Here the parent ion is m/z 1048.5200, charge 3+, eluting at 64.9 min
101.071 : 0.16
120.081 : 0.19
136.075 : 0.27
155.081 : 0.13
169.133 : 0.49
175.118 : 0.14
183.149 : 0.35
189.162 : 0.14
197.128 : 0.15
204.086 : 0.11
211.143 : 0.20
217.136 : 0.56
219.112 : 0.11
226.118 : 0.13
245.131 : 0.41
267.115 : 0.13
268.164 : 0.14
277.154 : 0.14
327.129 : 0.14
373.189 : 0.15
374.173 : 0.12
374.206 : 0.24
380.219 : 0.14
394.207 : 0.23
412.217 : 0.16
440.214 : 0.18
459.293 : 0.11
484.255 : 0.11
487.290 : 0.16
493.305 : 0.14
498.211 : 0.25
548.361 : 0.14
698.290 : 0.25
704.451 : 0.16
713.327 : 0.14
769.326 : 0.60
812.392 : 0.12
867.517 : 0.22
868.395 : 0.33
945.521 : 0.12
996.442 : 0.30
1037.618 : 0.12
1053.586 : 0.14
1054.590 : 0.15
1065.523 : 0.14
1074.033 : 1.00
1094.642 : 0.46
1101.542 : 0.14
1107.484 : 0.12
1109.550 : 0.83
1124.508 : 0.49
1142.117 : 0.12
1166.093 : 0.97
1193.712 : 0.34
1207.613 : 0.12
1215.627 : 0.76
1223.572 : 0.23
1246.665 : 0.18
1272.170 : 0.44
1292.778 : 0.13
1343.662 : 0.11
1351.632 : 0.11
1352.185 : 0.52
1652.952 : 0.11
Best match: GDGPIC[+57.0215]LVLAPTRELAQQVQQVAAEYC[+57.0215]R at M+1 (high, 90%)
Modifications: carbamidomethylation on C6 and carbamidomethylation on C27
Elemental formula: C134H220N40O43S2
Share of listed intensity explained: 59%
Bond coverage: 15 of 27
From protein: Probable ATP-dependent RNA helicase DDX5 (DDX5, P17844)
Protein positions: 165-192
Observed mass: 3142.538 Da (M+1 peak)
Order taken from the database: G1-P4, P11-Q17, A24-E25, Y26-C27
Matched peaks:
1074.033 y18++
1166.093 y20++
1109.550 y19++
1215.627 y21++
769.326 y6+
1352.185 y23++
1124.508 y9+
1272.170 y22++
183.149 PI-CO internal
868.395 y7+
136.075 imm Y
498.211 y3+
698.290 y5+
1223.572 y10+
211.143 PI internal
440.214 b5+
101.071 imm Q
412.217 a5+
373.189 C[+57.0215]LV internal
713.327 b7+
175.118 y1+
327.129 b4+
268.164 GPI internal
1065.523 y18-NH3++
155.081 GP internal
1107.484 y9-NH3+
812.392 b8+
1343.662 y23-NH3++
1351.632 y11+
484.255 PIC[+57.0215]L internal

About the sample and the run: Species of origin: Homo sapiens. The sample: strain: HEK293; material: cells; extract: total proteome; method: SILAC labelling; fraction: 12. Proteins were subjected to digestion with trypsin. The technique used to fragment the peptides was HCD.